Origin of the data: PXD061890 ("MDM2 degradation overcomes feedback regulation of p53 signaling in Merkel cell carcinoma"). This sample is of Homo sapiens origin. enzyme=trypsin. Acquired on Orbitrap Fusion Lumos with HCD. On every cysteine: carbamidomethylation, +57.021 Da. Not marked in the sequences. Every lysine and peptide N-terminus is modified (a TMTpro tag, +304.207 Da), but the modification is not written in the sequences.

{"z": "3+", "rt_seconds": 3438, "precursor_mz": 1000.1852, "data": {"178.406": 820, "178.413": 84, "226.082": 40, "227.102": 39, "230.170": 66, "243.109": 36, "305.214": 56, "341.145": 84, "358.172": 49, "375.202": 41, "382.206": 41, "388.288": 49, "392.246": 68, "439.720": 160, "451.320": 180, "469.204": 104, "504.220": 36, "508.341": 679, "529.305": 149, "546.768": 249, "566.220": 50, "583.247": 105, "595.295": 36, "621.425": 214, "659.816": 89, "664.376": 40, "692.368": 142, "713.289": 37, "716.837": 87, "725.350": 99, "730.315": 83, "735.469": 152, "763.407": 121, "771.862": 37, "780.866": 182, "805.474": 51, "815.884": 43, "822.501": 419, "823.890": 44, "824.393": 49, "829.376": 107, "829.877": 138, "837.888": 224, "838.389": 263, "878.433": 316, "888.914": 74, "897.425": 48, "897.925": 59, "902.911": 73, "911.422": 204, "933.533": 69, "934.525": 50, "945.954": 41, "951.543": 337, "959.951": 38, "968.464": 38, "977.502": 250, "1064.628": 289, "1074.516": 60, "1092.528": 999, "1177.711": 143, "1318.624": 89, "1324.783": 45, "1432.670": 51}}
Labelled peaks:
int PE: 227.10
int NQ: 243.11
tag ion: 305.21
int PEN: 341.15
int NFL: 375.20
b4++: 382.21
b1: 392.25
b5++: 439.72
y1: 451.32
int PENQ: 469.20
int NQNF: 504.22
y2: 508.34
b2: 529.31
b7++: 546.77
int PENQN: 583.25
b8++: 595.30
y3: 621.43
b9++: 659.82
a3: 664.38
b3: 692.37
b10++: 716.84
int PENQNF: 730.32
y4: 735.47
b4: 763.41
b11-H2O++: 771.86
b11++: 780.87
y5-NH3: 805.47
y5: 822.50
b12-NH3++: 829.38
b12-NH3++ M+1: 829.88
b12++: 837.89
b12++ M+1: 838.39
b5: 878.43
b13-NH3++: 902.91
b13++: 911.42
y6-H2O: 933.53
y6-NH3: 934.53
y6: 951.54
b6: 977.50
y7: 1064.63
b7-H2O: 1074.52
b7: 1092.53
y8: 1177.71
b9: 1318.62
y9: 1324.78
b10: 1432.67
Top hit: SHYADVDPENQNFLLESNLGK, 99%
Modifications: only the fixed ones
Molecular formula: C120[13C]14H206N30[15N]4O43
Error: +0.3 ppm
Explained intensity: 81%
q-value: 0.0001
Protein's organism: Homo sapiens
Neutral mass: 2997.534 Da
Residues the ladder does not order: none